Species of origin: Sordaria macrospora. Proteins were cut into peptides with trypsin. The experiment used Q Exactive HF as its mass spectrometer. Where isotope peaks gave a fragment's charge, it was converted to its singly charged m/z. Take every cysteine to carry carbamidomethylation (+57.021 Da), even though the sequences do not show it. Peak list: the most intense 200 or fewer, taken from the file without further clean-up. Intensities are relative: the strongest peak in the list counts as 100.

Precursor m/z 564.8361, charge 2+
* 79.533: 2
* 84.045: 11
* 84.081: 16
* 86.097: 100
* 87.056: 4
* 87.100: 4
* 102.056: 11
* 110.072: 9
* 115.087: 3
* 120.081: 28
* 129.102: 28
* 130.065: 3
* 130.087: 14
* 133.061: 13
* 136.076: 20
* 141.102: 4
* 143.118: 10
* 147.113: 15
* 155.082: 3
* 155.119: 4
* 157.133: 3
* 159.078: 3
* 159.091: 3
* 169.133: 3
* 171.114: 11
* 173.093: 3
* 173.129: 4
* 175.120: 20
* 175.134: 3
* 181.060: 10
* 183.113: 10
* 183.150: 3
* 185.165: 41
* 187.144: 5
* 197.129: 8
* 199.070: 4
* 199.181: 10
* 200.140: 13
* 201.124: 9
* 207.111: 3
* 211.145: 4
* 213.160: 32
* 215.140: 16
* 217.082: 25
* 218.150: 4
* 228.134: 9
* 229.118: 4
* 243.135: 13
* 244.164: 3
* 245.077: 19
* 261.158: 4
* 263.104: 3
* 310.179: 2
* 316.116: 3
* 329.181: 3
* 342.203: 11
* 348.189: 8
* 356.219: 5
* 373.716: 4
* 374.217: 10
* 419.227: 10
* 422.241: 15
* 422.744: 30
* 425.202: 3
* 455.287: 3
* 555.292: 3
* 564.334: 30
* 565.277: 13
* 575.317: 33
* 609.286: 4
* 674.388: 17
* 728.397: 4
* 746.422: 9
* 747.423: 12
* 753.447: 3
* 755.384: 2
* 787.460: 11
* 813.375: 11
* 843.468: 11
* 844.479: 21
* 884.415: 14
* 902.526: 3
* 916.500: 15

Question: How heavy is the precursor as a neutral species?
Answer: The value is 1127.658 Da, the product of (m/z − 1.00728) and 2.

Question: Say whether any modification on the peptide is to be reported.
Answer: No modification to report.

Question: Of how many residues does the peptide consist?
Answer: It has 11 residues.

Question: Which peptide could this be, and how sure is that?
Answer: VLELVGVASNK
How sure: 99%
Lower-ranked matches: nothing close

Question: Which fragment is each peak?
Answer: y_1 +K at 147.113, y_2 +N at 261.158, y_3 +S at 348.189, y_4 +A at 419.227, y_6 +GV at 575.317, y_7 +V at 674.388, y_8 +L at 787.460, y_9 +E at 916.500, b_2 +VL at 213.160, b_3 +E at 342.203, b_4 +L at 455.287, y_1-18 at 129.102, y_1-17 at 130.087, y_7-17^2 at 329.181, a_2 at 185.165, int GVA at 228.134, int LEL at 356.219, Imm-E-18 at 84.045, Imm-K-17 at 84.081, Imm-L/I at 86.097, Imm-N at 87.056, Imm-E at 102.056, Imm-L/I M+1 at 87.100

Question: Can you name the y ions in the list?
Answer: y1, y2, y3, y4, y6, y7, y8 and y9.

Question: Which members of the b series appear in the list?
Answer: b2, b3 and b4.

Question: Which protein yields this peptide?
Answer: Serine hydroxymethyltransferase (SMACR_07643, A0A8S8ZYD5), residues 433 to 443.